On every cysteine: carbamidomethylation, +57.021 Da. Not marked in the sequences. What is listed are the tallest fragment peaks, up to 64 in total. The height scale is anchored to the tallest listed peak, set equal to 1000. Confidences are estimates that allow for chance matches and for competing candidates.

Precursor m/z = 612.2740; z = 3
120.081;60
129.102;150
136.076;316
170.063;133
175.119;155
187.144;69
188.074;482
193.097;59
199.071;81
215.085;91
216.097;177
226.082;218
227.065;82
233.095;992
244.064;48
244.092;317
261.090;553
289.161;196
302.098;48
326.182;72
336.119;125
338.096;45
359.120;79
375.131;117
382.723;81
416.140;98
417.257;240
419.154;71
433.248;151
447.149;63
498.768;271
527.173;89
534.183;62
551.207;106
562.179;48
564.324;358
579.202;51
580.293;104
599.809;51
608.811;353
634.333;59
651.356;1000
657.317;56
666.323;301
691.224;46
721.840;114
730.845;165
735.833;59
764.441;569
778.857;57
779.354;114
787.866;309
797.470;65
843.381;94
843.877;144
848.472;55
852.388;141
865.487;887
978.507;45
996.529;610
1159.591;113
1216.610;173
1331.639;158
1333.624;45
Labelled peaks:
- 175.12: y1
- 289.16: y2
- 417.26: y3
- 564.32: y4
- 651.36: y5
- 326.18: y5(2+)
- 764.44: y6
- 382.72: y6(2+)
- 865.49: y7
- 433.25: y7(2+)
- 996.53: y8
- 498.77: y8(2+)
- 1159.59: y9
- 580.29: y9(2+)
- 1216.61: y10
- 608.81: y10(2+)
- 1331.64: y11
- 666.32: y11(2+)
- 730.85: y12(2+)
- 787.87: y13(2+)
- 852.39: y14(2+)
- 261.09: b2
- 375.13: b3
- 634.33: y5-17
- 599.81: y10-18(2+)
- 657.32: y11-18(2+)
- 721.84: y12-18(2+)
- 778.86: y13-18(2+)
- 779.35: y13-17(2+)
- 843.38: y14-18(2+)
- 843.88: y14-17(2+)
- 233.10: a2
- 216.10: EN-28 internal
- 226.08: EN-18 internal
- 244.09: EN internal
- 302.10: EDG internal
- 336.12: DGY internal
- 359.12: NED internal
- 416.14: NEDG internal
- 120.08: immonium F
- 136.08: immonium Y
Proposed peptide: MENEDGYMTLSFKNR
Match confidence: 0.99
Not ruled out: none
Modifications: none | Formula: C77H119N21O27S2 | Mass error: -1.3 ppm | Bonds covered: 14 of 14 | Residues the ladder does not order: none

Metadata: The sample: run type: standard. Fragmentation method: HCD. No biological sample was used; the peptides were synthesised.